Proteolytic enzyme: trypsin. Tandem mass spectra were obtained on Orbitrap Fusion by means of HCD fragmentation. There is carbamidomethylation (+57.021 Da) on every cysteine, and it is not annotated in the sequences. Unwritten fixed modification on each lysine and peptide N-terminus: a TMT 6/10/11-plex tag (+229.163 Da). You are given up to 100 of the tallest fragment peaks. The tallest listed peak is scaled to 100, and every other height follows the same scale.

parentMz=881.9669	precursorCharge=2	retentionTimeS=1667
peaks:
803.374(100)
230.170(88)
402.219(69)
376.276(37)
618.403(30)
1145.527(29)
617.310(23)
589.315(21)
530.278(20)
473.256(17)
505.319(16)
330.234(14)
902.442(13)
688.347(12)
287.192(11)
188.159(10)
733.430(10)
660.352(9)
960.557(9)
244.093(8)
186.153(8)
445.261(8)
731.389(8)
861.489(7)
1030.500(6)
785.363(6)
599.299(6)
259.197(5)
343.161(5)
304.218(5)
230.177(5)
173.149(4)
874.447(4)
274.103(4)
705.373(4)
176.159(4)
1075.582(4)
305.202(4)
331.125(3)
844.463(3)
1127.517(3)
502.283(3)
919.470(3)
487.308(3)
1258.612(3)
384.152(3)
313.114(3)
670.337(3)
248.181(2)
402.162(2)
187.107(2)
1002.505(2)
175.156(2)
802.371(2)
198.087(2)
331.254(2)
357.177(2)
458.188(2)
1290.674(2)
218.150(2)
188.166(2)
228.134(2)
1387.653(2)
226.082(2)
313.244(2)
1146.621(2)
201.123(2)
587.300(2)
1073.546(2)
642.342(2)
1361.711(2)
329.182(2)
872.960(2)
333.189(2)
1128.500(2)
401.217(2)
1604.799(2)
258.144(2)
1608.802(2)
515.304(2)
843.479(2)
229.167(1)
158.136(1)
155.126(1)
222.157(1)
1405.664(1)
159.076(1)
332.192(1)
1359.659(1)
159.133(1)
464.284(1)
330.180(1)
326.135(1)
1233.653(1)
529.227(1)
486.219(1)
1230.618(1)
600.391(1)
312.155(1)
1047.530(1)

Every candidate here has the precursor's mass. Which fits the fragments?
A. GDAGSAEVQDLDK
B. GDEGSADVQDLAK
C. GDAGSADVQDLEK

Option C. Matched ions (b and y): 13 for A, 5 for B and 23 for C.

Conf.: confident
Assignments: 376.276 [y1]; 505.319 [y2]; 618.403 [y3]; 733.430 [y4]; 861.489 [y5]; 960.557 [y6]; 1075.582 [y7]; 1146.621 [y8]; 1233.653 [y9]; 1290.674 [y10]; 1361.711 [y11]; 287.192 [b1]; 402.219 [b2]; 473.256 [b3]; 530.278 [b4]; 617.310 [b5]; 688.347 [b6]; 803.374 [b7]; 902.442 [b8]; 1030.500 [b9]; 1145.527 [b10]; 1258.612 [b11]; 1387.653 [b12]; 487.308 [y2-H2O]; 600.391 [y3-H2O]; 843.479 [y5-H2O]; 844.463 [y5-NH3]; 599.299 [b5-H2O]; 670.337 [b6-H2O]; 785.363 [b7-H2O]; 1127.517 [b10-H2O]; 1128.500 [b10-NH3]; 259.197 [a1]; 445.261 [a3]; 502.283 [a4]; 589.315 [a5]; 660.352 [a6]; 874.447 [a8]; 1002.505 [a9]; 1230.618 [a11]; 1359.659 [a12]; 872.960 [precursor-H2O^2+]; 159.076 [int SA]; 228.134 [int VQ]; 244.093 [int QD]; 274.103 [int SAD]; 331.125 [int DAGS]; 343.161 [int DVQ]; 357.177 [int QDL]; 458.188 [int DVQD]; 486.219 [int QDLE]; 230.170 [whole tag]